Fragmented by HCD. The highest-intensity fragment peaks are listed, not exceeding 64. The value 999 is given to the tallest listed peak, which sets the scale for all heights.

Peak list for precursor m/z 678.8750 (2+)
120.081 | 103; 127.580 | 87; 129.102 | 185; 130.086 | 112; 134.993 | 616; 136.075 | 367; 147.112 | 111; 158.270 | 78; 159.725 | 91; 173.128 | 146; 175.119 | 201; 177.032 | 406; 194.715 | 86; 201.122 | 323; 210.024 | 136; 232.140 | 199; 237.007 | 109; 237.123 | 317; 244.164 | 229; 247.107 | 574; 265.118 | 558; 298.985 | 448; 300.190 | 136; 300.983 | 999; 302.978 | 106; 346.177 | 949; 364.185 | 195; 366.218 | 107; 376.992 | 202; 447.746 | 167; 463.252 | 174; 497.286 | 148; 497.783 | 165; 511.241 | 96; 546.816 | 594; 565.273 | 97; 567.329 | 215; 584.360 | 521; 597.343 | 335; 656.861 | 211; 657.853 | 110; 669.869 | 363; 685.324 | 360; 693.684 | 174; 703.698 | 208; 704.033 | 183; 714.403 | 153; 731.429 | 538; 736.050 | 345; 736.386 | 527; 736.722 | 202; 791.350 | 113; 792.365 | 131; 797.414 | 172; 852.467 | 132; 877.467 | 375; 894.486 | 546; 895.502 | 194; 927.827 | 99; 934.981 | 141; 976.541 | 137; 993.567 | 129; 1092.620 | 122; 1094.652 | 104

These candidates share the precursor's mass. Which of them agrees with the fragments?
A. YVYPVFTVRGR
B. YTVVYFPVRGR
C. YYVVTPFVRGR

B; YTVVYFPVRGR.

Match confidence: 0.99
Peak annotations:
- immonium F, 120.081
- immonium Y, 136.075
- int. TV-CO, 173.128
- y1, 175.119
- int. TV, 201.122
- y2, 232.140
- a2, 237.123
- b2-H2O, 247.107
- b2, 265.118
- int. TVV, 300.190
- b3-H2O, 346.177
- b3, 364.185
- y6(2+), 366.218
- y7(2+), 447.746
- b4, 463.252
- y8(2+), 497.286
- y8(2+)+i, 497.783
- y9(2+), 546.816
- y5-NH3, 567.329
- y5, 584.360
- y10(2+), 597.343
- prec-H2O(2+), 669.869
- y6-NH3, 714.403
- y6, 731.429
- y7-NH3, 877.467
- y7, 894.486
- y8-NH3, 976.541
- y8, 993.567
- y9, 1092.620